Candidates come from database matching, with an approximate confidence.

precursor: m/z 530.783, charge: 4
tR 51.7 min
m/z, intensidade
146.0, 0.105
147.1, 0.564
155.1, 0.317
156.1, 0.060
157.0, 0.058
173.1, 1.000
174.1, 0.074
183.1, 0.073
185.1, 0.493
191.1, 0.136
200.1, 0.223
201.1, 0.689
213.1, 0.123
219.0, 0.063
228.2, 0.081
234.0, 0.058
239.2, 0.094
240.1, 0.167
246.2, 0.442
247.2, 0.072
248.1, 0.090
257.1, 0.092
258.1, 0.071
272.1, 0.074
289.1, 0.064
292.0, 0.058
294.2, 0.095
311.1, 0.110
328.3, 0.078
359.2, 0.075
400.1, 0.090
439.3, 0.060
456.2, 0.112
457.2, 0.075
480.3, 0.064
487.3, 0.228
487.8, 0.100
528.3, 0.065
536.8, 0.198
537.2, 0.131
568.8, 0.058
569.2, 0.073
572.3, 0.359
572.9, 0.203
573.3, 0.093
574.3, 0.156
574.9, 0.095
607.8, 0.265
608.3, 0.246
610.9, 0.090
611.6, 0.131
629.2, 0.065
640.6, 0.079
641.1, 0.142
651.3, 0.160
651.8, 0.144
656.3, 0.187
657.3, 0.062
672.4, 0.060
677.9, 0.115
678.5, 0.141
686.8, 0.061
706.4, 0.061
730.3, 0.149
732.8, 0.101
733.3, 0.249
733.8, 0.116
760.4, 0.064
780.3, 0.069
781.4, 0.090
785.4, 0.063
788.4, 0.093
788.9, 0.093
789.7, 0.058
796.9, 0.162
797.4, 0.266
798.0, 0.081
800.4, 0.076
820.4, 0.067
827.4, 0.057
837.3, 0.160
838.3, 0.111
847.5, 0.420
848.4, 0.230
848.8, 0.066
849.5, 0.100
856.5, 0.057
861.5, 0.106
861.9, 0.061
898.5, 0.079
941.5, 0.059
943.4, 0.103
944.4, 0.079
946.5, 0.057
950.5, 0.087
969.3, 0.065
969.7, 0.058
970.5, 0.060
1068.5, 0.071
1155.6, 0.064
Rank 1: AEAQKQYSAAVGRGESAGIVK (99%)
Modifications: none
Molecular formula: C90H150N28O31
Calculated mass: 2119.1022 Da
Share of listed intensity explained: 38%
Cleavages seen: 15 of 20
Peaks accounted for:
| m/z | ion |
|---|---|
| 147.1 | y1 |
| 173.1 | a2 |
| 183.1 | b2-H2O |
| 201.1 | b2 |
| 228.2 | y2-H2O |
| 246.2 | y2 |
| 272.1 | b3 |
| 359.2 | y3 |
| 400.1 | b4 |
| 487.3 | y5 |
| 528.3 | b5 |
| 536.8 | y11^2 |
| 572.3 | y12^2 |
| 574.3 | y6 |
| 607.8 | y13^2 |
| 651.3 | y14^2 |
| 656.3 | b6 |
| 657.3 | b6 iso1 |
| 732.8 | y15^2 |
| 760.4 | y8 |
| 797.4 | y16^2 |
| 898.5 | y9-H2O |

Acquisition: Sampled organism(s): Mus musculus. The peptides result from digestion with trypsin. The fragment scans are low resolution (about ±0.5 m/z).